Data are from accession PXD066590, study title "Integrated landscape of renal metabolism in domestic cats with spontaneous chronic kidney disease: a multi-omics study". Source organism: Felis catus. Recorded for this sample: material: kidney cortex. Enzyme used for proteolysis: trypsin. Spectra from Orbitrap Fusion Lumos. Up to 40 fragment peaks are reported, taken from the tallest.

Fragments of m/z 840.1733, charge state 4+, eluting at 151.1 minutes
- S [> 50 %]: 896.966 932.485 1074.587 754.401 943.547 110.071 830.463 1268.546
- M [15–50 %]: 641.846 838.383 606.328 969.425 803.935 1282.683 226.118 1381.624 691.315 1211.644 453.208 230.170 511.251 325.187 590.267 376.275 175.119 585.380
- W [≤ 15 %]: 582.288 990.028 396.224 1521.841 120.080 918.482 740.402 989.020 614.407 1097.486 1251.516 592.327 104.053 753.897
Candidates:
1. (+229.16)-LLEMNLMHAPQVADAILGNQMFTHYDR (99%)
Mods: a TMT 6/10/11-plex tag on the N-terminus
Elemental formula: C145[13C]4H234N39[15N]O42S3
Theoretical neutral mass: 3356.6671 Da
Share of listed intensity explained: 92%
Bonds covered: 19 of 26
Protein match: Clathrin heavy chain (CLTC, A0ABI7Z5T9)
Residues: 584-610
Protein's organism: Felis catus
Neutral mass: 3356.664 Da
Matched peaks: 104.053 (imm M), 110.071 (imm H), 120.080 (imm F), 175.119 (y1), 226.118 (internal PQ), 230.170 (tag ion), 325.187 (internal PQV), 396.224 (internal APQV), 453.208 (y3), 511.251 (internal PQVAD), 582.288 (internal PQVADA), 585.380 (b3), 590.267 (y4), 606.328 (b8 2+), 641.846 (b9 2+), 691.315 (y5), 754.401 (b11 2+), 803.935 (b12 2+), 830.463 (b5), 838.383 (y6), 896.966 (b14 2+), 932.485 (b15 2+), 943.547 (b6), 969.425 (y7), 989.020 (b16 2+), 1074.587 (b7), 1097.486 (y8), 1211.644 (b8), 1251.516 (y10-NH3), 1268.546 (y10), 1282.683 (b9), 1381.624 (y11)